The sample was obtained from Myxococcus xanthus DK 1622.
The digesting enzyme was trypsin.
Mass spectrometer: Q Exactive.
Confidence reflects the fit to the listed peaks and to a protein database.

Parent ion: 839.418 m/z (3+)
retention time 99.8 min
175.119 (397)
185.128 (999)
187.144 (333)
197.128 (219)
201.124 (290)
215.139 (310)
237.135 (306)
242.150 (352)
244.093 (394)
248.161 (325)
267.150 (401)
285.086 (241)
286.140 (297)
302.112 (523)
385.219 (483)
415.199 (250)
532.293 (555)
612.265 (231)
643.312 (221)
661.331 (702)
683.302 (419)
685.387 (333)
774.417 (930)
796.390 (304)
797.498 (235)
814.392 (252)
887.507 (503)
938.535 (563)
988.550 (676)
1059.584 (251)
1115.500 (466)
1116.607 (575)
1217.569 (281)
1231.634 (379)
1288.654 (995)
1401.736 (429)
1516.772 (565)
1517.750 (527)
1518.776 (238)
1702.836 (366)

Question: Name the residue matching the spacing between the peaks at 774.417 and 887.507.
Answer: Gap 113.090: leucine or isoleucine (L/I), residue mass 113.084.

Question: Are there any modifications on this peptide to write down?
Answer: Yes: deamidation on N4.

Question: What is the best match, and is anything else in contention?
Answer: IAGN[Deamidated]DGATLWDLGDGATLLEFHTK
Confidence: 0.90

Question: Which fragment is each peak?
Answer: 185.128 = b2, 1288.654 = y12, 774.417 = y6, 661.331 = y5, 988.550 = y8, 1116.607 = y10, 1516.772 = y14, 532.293 = y4, 302.112 = WD internal, 887.507 = y7, 385.219 = y3, 1115.500 = b11, 1401.736 = y13, 683.302 = b8-H2O, 244.093 = AGN[Deamidated] internal, 1231.634 = y11, 1702.836 = y15, 242.150 = b3, 187.144 = TL-CO internal, 248.161 = y2, 215.139 = TL internal, 796.390 = b9-H2O, 286.140 = DLG internal, 814.392 = b9, 1059.584 = y9, 415.199 = LWD internal, 197.128 = TL-H2O internal

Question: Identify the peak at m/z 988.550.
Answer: The peak at m/z 988.550 belongs to y8, i.e. the last 8 residues (TLLEFHTK), charge 1+.

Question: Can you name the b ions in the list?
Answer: b2, b3, b9 and b11.